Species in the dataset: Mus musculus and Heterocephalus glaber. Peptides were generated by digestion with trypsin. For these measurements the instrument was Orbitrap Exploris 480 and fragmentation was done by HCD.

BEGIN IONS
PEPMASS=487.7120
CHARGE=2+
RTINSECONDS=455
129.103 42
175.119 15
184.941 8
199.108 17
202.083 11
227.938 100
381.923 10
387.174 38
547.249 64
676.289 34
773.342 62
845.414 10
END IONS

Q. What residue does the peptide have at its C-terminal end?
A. Arginine, symbol R.

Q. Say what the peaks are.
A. 175.119 y1 | 547.249 y5 | 676.289 y6 | 773.342 y7 | 387.174 y7²⁺ | 202.083 b2

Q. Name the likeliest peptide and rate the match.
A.
1. SNPEGAEDR	0.99

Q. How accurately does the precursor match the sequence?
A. The expected m/z is 487.7123, making the error -0.7 ppm.

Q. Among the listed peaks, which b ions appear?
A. b2.

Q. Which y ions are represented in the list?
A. y1, y5, y6 and y7.